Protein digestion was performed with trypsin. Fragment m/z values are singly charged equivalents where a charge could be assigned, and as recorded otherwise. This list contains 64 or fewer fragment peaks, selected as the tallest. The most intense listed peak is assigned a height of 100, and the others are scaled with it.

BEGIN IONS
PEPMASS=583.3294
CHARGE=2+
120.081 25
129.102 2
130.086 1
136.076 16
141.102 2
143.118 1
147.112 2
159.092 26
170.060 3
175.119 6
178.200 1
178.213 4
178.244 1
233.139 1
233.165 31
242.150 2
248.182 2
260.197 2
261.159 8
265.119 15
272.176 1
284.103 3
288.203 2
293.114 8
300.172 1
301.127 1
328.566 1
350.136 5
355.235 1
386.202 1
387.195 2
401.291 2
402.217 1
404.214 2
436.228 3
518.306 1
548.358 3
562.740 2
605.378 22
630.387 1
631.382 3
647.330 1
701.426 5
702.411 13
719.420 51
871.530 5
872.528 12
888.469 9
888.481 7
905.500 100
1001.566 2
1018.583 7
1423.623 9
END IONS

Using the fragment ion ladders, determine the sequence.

The precursor sits at m/z 583.3294 with charge 2+, so the neutral mass is 1164.644 Da.

y-ion series, C-terminus onward, starting at 19.018 (water plus a proton):
y1 175.119: +156.101 = R
y2 288.203: +113.084 = L/I
y3 401.291: +113.088 = L/I
y4 548.358: +147.067 = F
y5 605.378: +57.020 = G
y6 719.420: +114.042 = N
y7 905.500: +186.080 = W
y8 1018.583: +113.083 = L/I
From the final y ion to the whole peptide (MH+): 147.07 = F

Peptide matched to the spectrum: FLWNGFLLR, computed mass 1164.644 Da. The mass differences alone cannot distinguish L from I.

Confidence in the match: near certain, 99%
Annotated peaks:
175.119  y(1)
288.203  y(2)
401.291  y(3)
548.358  y(4)
605.378  y(5)
719.420  y(6)
905.500  y(7)
1018.583  y(8)
261.159  b(2)
888.469  y(7)-NH3
1001.566  y(8)-NH3
233.165  a(2)
272.176  internal-LW-CO
300.172  internal-LW
120.081  immonium F
159.092  immonium W